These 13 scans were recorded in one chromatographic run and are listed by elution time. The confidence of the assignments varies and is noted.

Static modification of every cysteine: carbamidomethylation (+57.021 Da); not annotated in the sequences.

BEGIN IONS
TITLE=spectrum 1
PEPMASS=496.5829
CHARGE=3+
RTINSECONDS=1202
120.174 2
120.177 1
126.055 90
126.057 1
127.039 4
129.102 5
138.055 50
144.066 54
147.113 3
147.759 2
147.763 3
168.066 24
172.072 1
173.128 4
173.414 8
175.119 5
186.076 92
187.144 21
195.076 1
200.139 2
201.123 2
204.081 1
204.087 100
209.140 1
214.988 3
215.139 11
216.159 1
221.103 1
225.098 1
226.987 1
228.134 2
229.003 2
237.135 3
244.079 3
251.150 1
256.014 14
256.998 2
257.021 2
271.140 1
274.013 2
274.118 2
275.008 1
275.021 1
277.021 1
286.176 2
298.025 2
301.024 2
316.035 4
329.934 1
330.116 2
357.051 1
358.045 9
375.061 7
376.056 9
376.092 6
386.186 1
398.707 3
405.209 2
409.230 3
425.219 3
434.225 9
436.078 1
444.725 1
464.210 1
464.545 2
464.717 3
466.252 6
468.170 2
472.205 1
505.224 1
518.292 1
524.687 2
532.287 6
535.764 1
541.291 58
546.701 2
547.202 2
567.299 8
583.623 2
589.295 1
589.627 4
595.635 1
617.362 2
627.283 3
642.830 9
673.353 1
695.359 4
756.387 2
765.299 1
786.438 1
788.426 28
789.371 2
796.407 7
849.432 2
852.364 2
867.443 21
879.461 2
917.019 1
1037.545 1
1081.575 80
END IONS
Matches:
  TIATQTGPHR, carrying O-linked sugar of composition HexNAc2 (+406.159 Da) at an undetermined site | very likely, 90%
Measured neutral mass: 1486.727 Da
Annotation: 204.087 HexNAc, 186.076 HexNAc-H2O, 1081.575 Y0, 541.291 Y0^2+, 144.066 HexNAc fragment, 138.055 HexNAc fragment, 168.066 HexNAc-2H2O, 187.144 a2, 867.443 y8, 215.139 b2, 642.830 Y1^2+, 434.225 y8^2+, 567.299 y5, 796.407 y7, 466.252 y4, 175.119 y1, 695.359 y6, 398.707 y7^2+, 409.230 y3, 425.219 y8-H2O^2+, 849.432 y8-H2O, 286.176 b3, 673.353 b7

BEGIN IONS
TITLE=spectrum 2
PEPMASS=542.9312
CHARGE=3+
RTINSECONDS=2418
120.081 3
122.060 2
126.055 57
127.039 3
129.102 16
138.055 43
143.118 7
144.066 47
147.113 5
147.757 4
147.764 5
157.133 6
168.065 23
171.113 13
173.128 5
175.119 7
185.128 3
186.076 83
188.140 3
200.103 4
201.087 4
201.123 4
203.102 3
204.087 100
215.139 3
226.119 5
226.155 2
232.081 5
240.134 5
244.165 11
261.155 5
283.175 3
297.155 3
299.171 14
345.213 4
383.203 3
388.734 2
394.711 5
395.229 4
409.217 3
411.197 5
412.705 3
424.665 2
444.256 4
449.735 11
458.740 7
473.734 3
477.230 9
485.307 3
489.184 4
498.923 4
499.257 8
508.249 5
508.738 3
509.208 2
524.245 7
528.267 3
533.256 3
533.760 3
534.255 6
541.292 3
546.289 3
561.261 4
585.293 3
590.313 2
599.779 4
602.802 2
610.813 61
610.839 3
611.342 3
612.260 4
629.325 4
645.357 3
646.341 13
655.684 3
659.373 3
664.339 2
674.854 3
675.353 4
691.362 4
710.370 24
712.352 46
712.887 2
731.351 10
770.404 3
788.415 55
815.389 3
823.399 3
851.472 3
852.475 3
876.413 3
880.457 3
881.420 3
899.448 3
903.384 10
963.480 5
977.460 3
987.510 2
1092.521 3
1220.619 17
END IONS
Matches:
  KESTDMAITPK, carrying O-linked sugar of composition HexNAc2 (+406.159 Da) at an undetermined site | very likely, 90%
Measured neutral mass: 1625.772 Da
Annotation: 204.087 HexNAc, 186.076 HexNAc-H2O, 610.813 Y0^2+, 144.066 HexNAc fragment, 712.352 Y1^2+, 138.055 HexNAc fragment, 168.065 HexNAc-2H2O, 1220.619 Y0, 129.102 y1-H2O, 244.165 y2, 157.133 internal-AI-CO, 147.113 y1, 963.480 y9, 240.134 b2-H2O, 345.213 y3, 1092.521 y10, 185.128 internal-AI, 977.460 b9, 473.734 y9-NH3^2+, 215.139 internal-IT, 876.413 b8, 226.155 y2-H2O

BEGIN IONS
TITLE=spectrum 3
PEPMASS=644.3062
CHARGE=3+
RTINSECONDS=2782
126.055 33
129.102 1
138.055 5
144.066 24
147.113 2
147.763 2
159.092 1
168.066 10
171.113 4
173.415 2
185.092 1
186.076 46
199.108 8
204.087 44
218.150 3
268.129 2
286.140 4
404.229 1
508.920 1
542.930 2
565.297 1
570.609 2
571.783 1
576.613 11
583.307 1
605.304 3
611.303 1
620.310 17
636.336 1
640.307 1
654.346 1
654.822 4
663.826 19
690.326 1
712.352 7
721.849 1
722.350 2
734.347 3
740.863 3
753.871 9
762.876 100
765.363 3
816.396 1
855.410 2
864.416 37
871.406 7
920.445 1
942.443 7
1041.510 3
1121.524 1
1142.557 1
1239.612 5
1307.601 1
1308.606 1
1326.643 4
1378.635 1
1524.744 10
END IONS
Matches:
  TPSPTVAHESNWAK with O-linked sugar of composition HexNAc2 (+406.159 Da) (unlocalised) | very likely, 90%
Measured neutral mass: 1929.897 Da
Annotation: 762.876 Y0^2+, 186.076 HexNAc-H2O, 204.087 HexNAc, 864.416 Y1^2+, 144.066 HexNAc fragment, 663.826 y12^2+, 620.310 y11^2+, 576.613 Y1^3+, 1524.744 Y0, 168.066 HexNAc-2H2O, 199.108 b2, 942.443 y8, 712.352 y13^2+, 871.406 y7, 1239.612 y11, 138.055 HexNAc fragment, 654.822 y12-H2O^2+, 1326.643 y12, 171.113 a2, 286.140 b3, 734.347 y6, 605.304 y5, 1041.510 y9, 218.150 y2, 147.113 y1, 268.129 b3-H2O, 654.346 b7, 508.920 Y0^3+, 1378.635 b13, 565.297 b6-H2O, 920.445 b9, 1308.606 b12 13C, 571.783 y10^2+, 636.336 b7-H2O, 185.092 internal-PS, 159.092 imm W, 404.229 y3, 1307.601 b12, 1142.557 y10, 583.307 b6, 1121.524 b11, 129.102 y1-H2O, 611.303 y11-H2O^2+

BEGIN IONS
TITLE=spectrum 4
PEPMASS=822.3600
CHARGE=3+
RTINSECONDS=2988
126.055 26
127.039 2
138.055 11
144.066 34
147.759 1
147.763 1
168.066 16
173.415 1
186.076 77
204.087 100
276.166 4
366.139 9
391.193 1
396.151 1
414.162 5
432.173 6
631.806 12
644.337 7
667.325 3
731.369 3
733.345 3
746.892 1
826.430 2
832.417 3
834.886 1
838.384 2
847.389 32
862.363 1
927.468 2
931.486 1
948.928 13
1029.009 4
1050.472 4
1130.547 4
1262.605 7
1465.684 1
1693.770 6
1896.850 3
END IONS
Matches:
  GSDTAPSM[Oxidation]VTSPGVDTR with O-linked sugar of composition HexNAc3Hex1 (+771.291 Da); the site is not settled | very likely, 90%
Measured neutral mass: 2464.058 Da
Annotation: 204.087 HexNAc, 186.076 HexNAc-H2O, 144.066 HexNAc fragment, 847.389 Y0^2+, 168.066 HexNAc-2H2O, 948.928 Y1^2+, 631.806 y12^2+, 138.055 HexNAc fragment, 366.139 HexHexNAc, 644.337 y6, 1262.605 y12, 1693.770 Y0, 432.173 b5, 414.162 b5-H2O, 276.166 y2, 832.417 y8, 1896.850 Y1, 731.369 y7, 667.325 y13^2+, 391.193 y3, 931.486 y9, 862.363 b9

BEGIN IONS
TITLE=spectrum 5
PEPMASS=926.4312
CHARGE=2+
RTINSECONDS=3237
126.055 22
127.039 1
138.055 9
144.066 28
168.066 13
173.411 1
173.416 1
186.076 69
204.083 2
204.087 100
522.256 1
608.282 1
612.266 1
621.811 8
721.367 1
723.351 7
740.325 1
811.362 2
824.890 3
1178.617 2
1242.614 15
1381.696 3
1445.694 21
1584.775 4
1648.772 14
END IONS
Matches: unknown
Measured neutral mass: 1850.848 Da

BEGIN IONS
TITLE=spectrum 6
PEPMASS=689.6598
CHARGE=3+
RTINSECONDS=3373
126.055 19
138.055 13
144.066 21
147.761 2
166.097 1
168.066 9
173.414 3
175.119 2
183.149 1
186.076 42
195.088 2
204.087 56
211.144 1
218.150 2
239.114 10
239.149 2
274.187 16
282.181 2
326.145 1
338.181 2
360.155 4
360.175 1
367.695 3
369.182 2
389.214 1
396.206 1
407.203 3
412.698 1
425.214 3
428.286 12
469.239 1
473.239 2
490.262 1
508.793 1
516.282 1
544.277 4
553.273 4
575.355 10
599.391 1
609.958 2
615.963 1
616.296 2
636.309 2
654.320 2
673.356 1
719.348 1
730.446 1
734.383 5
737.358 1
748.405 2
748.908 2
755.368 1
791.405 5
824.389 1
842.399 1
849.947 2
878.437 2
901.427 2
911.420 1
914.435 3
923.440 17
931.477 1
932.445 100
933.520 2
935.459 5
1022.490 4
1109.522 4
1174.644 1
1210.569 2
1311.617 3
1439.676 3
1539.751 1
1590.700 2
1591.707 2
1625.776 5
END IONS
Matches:
  HTSVQTTSSGSGPFTDVR, carrying O-linked sugar of composition HexNAc1 (+203.079 Da) at an undetermined site | very likely, 90%
Measured neutral mass: 2065.958 Da
Annotation: 932.445 Y0^2+, 204.087 HexNAc, 186.076 HexNAc-H2O, 144.066 HexNAc fragment, 274.187 y2, 138.055 HexNAc fragment, 239.114 b2, 168.066 HexNAc-2H2O, 734.383 y6, 935.459 y9, 1625.776 y16, 791.405 y7, 553.273 b5, 1109.522 y11, 1022.490 y10, 367.695 y6^2+, 425.214 b4, 1311.617 y13, 407.203 b4-H2O, 1439.676 y14, 1591.707 b16 13C, 878.437 y8, 636.309 b6-H2O, 1210.569 y12, 1590.700 b16, 175.119 y1, 654.320 b6, 369.182 b7-H2O^2+, 473.239 y4-NH3, 755.368 b7, 490.262 y4, 737.358 b7-H2O, 412.698 b8-H2O^2+, 396.206 y7^2+, 911.420 b9-H2O, 326.145 b3, 824.389 b8-H2O, 389.214 y3, 842.399 b8

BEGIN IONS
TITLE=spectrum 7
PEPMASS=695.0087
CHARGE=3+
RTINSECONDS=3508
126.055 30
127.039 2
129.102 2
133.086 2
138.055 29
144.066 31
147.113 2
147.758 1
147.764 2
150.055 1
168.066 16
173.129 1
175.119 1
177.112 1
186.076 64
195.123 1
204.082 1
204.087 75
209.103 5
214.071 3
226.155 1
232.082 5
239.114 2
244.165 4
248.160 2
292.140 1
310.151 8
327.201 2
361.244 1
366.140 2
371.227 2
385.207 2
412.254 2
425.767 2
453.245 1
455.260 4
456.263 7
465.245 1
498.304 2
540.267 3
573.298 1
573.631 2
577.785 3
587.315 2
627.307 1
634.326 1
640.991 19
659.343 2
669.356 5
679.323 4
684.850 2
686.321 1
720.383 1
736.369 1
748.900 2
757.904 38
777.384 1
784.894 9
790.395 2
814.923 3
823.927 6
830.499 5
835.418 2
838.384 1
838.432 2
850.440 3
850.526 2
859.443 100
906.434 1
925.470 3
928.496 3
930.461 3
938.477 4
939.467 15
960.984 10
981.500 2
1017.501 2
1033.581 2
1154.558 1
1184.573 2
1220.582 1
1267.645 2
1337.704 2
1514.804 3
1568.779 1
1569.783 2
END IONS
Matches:
  LTRTDGIMEHITK with O-linked sugar of composition HexNAc2Hex1 (+568.212 Da); the site is not settled | very likely, 90%
Measured neutral mass: 2082.004 Da
Annotation: 859.443 Y1^2+, 204.087 HexNAc, 186.076 HexNAc-H2O, 757.904 Y0^2+, 144.066 HexNAc fragment, 138.055 HexNAc fragment, 168.066 HexNAc-2H2O, 455.260 b4-NH3, 1514.804 Y0, 577.785 b10^2+, 928.496 y8, 248.160 y2, 1017.501 b9, 573.631 Y1^3+ 13C, 129.102 y1-H2O, 1267.645 b11, 498.304 y4, 587.315 b5, 366.140 HexHexNAc, 684.850 b12^2+, 147.113 y1, 1154.558 b10, 573.298 Y1^3+, 634.326 b11^2+, 361.244 y3, 627.307 b6-NH3

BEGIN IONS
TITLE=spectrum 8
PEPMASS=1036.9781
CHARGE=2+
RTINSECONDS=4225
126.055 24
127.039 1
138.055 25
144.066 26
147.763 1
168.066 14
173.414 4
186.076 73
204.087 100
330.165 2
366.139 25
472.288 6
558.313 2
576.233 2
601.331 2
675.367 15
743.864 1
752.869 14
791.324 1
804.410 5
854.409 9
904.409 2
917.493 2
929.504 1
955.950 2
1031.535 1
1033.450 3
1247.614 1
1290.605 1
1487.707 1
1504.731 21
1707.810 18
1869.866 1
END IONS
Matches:
  ITDMDTNLEPVTR + O-linked sugar of composition HexNAc2Hex1 (+568.212 Da) (site open) | very likely, 90%
Measured neutral mass: 2071.942 Da
Annotation: 204.087 HexNAc, 186.076 HexNAc-H2O, 144.066 HexNAc fragment, 366.139 HexHexNAc, 138.055 HexNAc fragment, 1504.731 Y0, 1707.810 Y1, 168.066 HexNAc-2H2O, 752.869 Y0^2+, 854.409 Y1^2+, 472.288 y4, 1033.450 b9, 601.331 y5, 904.409 b8, 330.165 b3, 576.233 b5, 929.504 y8, 791.324 b7, 1290.605 y11

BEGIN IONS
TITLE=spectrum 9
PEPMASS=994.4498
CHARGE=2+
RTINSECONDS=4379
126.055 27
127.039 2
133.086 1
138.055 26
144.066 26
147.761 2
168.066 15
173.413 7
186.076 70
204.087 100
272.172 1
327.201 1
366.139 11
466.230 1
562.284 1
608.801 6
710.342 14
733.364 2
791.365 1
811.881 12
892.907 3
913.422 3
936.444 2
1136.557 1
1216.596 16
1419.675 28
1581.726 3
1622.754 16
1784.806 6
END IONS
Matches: unassigned
Measured neutral mass: 1986.885 Da

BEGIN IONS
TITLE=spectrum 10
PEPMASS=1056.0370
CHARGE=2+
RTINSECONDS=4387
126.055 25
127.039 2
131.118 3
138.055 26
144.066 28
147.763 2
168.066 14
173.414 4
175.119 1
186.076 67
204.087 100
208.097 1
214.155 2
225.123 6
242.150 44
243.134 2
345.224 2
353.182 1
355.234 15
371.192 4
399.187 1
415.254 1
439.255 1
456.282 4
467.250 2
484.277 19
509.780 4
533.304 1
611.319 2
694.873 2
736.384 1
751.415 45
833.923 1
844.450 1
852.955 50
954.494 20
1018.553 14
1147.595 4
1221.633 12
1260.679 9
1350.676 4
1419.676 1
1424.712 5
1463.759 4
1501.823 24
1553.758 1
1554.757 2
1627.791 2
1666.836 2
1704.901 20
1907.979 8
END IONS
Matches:
  IQIEPTSSLTSGLR with O-linked sugar of composition HexNAc3 (+609.238 Da); the site is not settled | very likely, 90%
Measured neutral mass: 2110.059 Da
Annotation: 204.087 HexNAc, 186.076 HexNAc-H2O, 852.955 Y1^2+, 751.415 Y0^2+, 242.150 b2, 144.066 HexNAc fragment, 138.055 HexNAc fragment, 1501.823 Y0, 1704.901 Y1, 484.277 b4, 355.234 b3, 168.066 HexNAc-2H2O, 1018.553 y10, 1260.679 y12, 225.123 b2-NH3, 371.192 internal-QIE, 1147.595 y11, 456.282 a4, 509.780 y10^2+, 243.134 internal-IE, 467.250 b4-NH3, 214.155 a2, 694.873 y13^2+, 345.224 y3, 175.119 y1, 353.182 internal-QIE-H2O, 533.304 y5

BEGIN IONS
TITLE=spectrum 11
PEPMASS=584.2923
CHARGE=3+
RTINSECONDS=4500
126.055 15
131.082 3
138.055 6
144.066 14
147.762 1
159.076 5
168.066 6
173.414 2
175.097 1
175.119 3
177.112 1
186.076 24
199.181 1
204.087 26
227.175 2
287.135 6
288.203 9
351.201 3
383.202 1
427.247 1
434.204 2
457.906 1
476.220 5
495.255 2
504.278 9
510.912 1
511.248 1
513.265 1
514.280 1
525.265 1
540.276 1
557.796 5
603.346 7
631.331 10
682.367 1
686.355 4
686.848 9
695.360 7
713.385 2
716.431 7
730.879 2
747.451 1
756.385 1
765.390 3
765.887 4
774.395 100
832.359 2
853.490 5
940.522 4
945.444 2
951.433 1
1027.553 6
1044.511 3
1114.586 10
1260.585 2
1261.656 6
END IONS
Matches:
  SAQFSSSHLVSELR with O-linked sugar of composition HexNAc1 (+203.079 Da); the site is not settled | very likely, 90%
Measured neutral mass: 1749.855 Da
Annotation: 774.395 Y0^2+, 204.087 HexNAc, 186.076 HexNAc-H2O, 144.066 HexNAc fragment, 1114.586 y10, 631.331 y11^2+, 504.278 y4, 686.848 y12-NH3^2+, 288.203 y2, 695.360 y12^2+, 603.346 y5, 716.431 y6, 168.066 HexNAc-2H2O, 1261.656 y11, 138.055 HexNAc fragment, 287.135 b3, 1027.553 y9, 159.076 b2, 853.490 y7, 557.796 y10^2+, 940.522 y8, 686.355 y12-H2O^2+, 131.082 a2, 175.119 y1, 1044.511 b10, 730.879 y13^2+, 945.444 b9, 434.204 b4, 1260.585 b12, 832.359 b8, 514.280 y9^2+, 427.247 y7^2+

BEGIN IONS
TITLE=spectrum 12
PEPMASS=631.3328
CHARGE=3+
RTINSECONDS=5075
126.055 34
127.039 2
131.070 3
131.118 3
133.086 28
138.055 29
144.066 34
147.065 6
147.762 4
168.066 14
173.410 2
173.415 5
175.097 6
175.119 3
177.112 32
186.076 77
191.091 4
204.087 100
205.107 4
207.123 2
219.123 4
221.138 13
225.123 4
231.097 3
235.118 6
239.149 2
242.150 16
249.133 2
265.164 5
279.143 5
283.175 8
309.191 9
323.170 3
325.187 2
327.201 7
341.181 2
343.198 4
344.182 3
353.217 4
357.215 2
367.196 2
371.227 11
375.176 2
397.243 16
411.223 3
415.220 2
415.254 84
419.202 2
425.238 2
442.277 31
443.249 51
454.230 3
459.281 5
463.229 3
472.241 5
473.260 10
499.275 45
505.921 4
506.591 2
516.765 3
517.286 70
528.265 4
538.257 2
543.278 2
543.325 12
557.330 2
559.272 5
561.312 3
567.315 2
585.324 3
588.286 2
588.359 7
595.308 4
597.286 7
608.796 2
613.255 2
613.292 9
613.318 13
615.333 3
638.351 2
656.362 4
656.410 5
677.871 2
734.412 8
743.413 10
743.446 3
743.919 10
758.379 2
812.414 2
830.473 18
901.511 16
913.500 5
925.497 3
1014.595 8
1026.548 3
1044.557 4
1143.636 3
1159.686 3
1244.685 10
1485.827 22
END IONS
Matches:
  IQTELASSLTPGLR + O-linked sugar of composition HexNAc2 (+406.159 Da) (site open) | very likely, 90%
Measured neutral mass: 1890.977 Da
Annotation: 204.087 HexNAc, 186.076 HexNAc-H2O, 144.066 HexNAc fragment, 442.277 y4, 138.055 HexNAc fragment, 1485.827 Y0, 830.473 y8, 242.150 b2, 901.511 y9, 168.066 HexNAc-2H2O, 543.325 y5, 1244.685 y12, 743.919 Y0^2+ 13C, 743.413 Y0^2+, 1014.595 y10, 472.241 b4, 656.410 y6, 656.362 b6, 1044.557 b10, 225.123 b2-NH3, 343.198 b3, 585.324 b5, 1143.636 y11, 175.119 y1, 743.446 y7, 925.497 b9-H2O, 344.182 internal-TEL, 231.097 internal-TE, 1026.548 b10-H2O, 454.230 b4-H2O, 638.351 b6-H2O, 677.871 y13-H2O^2+, 415.220 internal-TELA, 567.315 b5-H2O, 325.187 b3-H2O, 812.414 b8-H2O, 557.330 a5

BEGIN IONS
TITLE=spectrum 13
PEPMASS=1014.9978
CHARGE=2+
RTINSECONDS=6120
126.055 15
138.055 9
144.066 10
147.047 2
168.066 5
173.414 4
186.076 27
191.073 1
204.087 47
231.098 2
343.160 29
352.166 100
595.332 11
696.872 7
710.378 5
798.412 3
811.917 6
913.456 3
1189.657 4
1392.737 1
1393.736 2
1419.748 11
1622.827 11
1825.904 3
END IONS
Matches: not identified
Measured neutral mass: 2027.981 Da

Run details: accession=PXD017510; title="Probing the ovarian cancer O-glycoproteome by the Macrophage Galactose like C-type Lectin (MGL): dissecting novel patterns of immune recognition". This one is from Homo sapiens. Cell lysate or neuraminidase-treated conditioned medium digested with trypsin, C18 cleanup, neuraminidase, VVA lectin weak affinity chromatography enrichment of Tn glycopeptides, StageTip desalting; nanoLC Orbitrap Fusion with top-5 HCD and ETD fragmentation. Recorded for this sample: strain: OVCAR-3; material: total cell lysate; genotype: COSMC knockout (SimpleCell); medium: RPMI 1640 with 10% fetal calf serum; health: ovarian cancer; extract: VVA lectin weak affinity chromatography Tn-glycopeptide enrichment. The proteins underwent trypsin digestion. Fragmentation was carried out by HCD, with Orbitrap Fusion as the instrument.